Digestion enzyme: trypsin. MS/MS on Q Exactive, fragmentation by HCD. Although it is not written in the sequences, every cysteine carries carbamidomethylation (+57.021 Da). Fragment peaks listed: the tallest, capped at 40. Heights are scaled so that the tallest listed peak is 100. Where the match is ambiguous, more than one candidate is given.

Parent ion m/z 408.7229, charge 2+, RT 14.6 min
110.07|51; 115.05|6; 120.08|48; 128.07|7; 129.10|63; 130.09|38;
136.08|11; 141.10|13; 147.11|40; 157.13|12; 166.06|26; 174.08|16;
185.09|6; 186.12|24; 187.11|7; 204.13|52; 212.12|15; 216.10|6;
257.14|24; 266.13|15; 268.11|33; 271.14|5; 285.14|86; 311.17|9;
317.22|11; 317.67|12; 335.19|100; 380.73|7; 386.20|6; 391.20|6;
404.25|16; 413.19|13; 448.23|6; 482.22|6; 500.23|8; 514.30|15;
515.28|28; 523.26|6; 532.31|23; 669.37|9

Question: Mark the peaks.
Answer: 147.11 (y1) | 204.13 (y2) | 317.22 (y3) | 404.25 (y4) | 532.31 (y5) | 669.37 (y6) | 335.19 (y6++) | 285.14 (b2) | 413.19 (b3) | 500.23 (b4) | 129.10 (y1-H2O) | 130.09 (y1-NH3) | 186.12 (y2-H2O) | 187.11 (y2-NH3) | 514.30 (y5-H2O) | 515.28 (y5-NH3) | 482.22 (b4-H2O) | 257.14 (a2) | 216.10 (int. QS) | 266.13 (int. HQ) | 386.20 (int. QSIG) | 110.07 (immonium H) | 120.08 (immonium F)

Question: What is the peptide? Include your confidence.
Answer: FHQSIGK, confident, 99%

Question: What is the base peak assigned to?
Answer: The identity of the m/z 335.19 peak is y6++: the last 6 residues (HQSIGK), charge 2+.

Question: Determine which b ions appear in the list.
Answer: b2, b3 and b4.